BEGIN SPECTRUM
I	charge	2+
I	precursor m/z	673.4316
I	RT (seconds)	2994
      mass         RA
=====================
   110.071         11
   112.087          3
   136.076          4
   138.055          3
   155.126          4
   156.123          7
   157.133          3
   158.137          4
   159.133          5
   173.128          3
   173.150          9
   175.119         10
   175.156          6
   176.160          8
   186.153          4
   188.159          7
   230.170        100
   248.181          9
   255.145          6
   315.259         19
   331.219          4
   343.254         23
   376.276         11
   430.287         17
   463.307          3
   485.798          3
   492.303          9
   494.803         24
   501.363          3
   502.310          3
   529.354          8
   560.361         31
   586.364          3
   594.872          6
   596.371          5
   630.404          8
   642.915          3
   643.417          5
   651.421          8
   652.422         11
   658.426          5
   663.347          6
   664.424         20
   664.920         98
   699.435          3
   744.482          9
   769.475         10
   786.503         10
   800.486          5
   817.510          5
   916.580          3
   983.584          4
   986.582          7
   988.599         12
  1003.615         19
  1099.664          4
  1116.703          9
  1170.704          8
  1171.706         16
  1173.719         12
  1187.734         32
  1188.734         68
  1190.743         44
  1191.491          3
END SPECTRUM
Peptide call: [+229.1629]-ISVTRPSK[+229.1629]
ID confidence: very strong
Runners-up: nothing close
Mods: a TMT 6/10/11-plex tag on the N-terminus and a TMT 6/10/11-plex tag on K8
Calculated mass: 1344.8495 Da
Cleavages seen: 7 of 7
From protein: Complement factor B (CFB, P81187)
Position in protein: 499-506
Stretches of unproven order: none
Ions assigned:
whole tag: 230.170
precursor-NH3++: 664.920
y3: 560.361
b1: 343.254
precursor-H2O++: 664.424
y7: 1003.615
a1: 315.259
b2: 430.287
y1: 376.276
b5-NH3: 769.475
b5: 786.503
b3: 529.354
b4: 630.404
y7-NH3: 986.582
y5-NH3: 800.486
y5: 817.510
imm(R-NH3): 112.087
y4-NH3: 699.435
a3: 501.363
b7++: 485.798
y6: 916.580
y7++: 502.310
y2: 463.307

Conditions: The sample derives from Bos taurus. Recorded for this sample: material: serum; time: 12-24 h after calving; mixed groups: retained placenta and physiologic puerperium samples plus pooled internal standard. Proteins were digested with trypsin. The experiment used Q Exactive as its mass spectrometer.